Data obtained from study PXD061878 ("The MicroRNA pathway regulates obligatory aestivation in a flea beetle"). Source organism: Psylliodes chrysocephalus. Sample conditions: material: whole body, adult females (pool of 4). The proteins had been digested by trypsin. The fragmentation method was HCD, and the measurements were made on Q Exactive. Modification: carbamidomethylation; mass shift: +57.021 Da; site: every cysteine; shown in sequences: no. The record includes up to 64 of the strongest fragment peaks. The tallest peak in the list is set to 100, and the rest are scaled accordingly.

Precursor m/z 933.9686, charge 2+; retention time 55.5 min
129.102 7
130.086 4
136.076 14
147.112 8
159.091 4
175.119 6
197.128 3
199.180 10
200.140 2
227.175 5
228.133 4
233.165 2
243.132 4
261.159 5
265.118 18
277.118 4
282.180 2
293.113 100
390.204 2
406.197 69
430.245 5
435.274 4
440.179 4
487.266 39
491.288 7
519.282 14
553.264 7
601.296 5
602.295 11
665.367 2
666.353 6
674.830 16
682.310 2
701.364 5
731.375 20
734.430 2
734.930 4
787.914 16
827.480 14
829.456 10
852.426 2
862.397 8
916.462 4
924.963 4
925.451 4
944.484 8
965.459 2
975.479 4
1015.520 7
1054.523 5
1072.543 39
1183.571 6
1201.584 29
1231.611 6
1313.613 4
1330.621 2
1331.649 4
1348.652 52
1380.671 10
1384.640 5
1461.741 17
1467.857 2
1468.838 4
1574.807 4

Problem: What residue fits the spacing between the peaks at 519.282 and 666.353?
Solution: The spacing of 147.071 matches phenylalanine (F), whose residue mass is 147.068.

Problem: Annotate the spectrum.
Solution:
m/z 147.112: y1 +K
m/z 430.245: y3 +PW
m/z 487.266: y4 +G
m/z 602.295: y5 +D
m/z 701.364: y6 +V
m/z 829.456: y7 +K
m/z 944.484: y8 +D
m/z 1015.520: y9 +A
m/z 1072.543: y10 +G
m/z 1201.584: y11 +E
m/z 601.296: y11²⁺
m/z 1348.652: y12 +F
m/z 674.830: y12²⁺
m/z 1461.741: y13 +I
m/z 731.375: y13²⁺
m/z 787.914: y14²⁺ +I
m/z 293.113: b2 +YE
m/z 406.197: b3 +I
m/z 519.282: b4 +I
m/z 666.353: b5 +F
m/z 1380.671: b12
m/z 129.102: y1-H2O
m/z 130.086: y1-NH3
m/z 1054.523: y10-H2O
m/z 1183.571: y11-H2O
m/z 265.118: a2
m/z 491.288: a4
m/z 924.963: p-H2O²⁺
m/z 925.451: p-NH3²⁺
m/z 199.180: int(II-CO)
m/z 227.175: int(II)
m/z 233.165: int(IF-CO)
m/z 243.132: int(EI)
m/z 261.159: int(IF)
m/z 277.118: int(FE)
m/z 390.204: int(IFE)
m/z 136.076: immonium Y
m/z 159.091: immonium W

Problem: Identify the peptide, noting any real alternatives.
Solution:
- YEIIFEGADKVDGPWK	99%